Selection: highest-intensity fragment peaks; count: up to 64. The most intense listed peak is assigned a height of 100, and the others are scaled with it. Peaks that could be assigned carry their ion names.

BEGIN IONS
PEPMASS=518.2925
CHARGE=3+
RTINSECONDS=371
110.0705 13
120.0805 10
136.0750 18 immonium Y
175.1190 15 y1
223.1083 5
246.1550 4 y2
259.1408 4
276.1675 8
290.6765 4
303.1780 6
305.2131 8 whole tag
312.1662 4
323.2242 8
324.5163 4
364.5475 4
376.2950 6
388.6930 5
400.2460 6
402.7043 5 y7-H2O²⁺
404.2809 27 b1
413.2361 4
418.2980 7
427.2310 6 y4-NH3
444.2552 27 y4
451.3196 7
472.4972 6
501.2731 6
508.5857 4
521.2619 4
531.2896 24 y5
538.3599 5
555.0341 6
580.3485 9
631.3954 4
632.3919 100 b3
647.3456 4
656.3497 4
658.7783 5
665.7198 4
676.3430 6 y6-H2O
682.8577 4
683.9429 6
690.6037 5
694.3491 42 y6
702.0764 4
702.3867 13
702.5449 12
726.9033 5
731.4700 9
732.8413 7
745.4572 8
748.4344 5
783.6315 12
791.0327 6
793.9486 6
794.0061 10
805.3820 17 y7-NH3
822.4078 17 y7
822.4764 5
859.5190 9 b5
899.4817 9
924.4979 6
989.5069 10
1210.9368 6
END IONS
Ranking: {"[TMTpro]-VLDVQYSPTAR": "confident, 99%"}
PTMs: a TMTpro tag on the N-terminus; Elemental formula: C63[13C]7H114N16[15N]2O21; Matched intensity: 51%; Backbone bonds with an ion: 8 of 10; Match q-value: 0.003; Protein: Cell adhesion molecule 4 (CADM4, Q8NFZ8); Position in protein: 217-227; Species: Homo sapiens; Neutral mass: 1551.856 Da; Residues the ladder does not order: L2-D3, P8-T9

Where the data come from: The biological source of the sample is Homo sapiens. Sample details: run type: fraction series; material: spinal cord tissue; extract: high-pH reversed-phase peptide fraction; fraction: 86. Proteins were subjected to digestion with trypsin. MS/MS on Orbitrap Astral, fragmentation by HCD.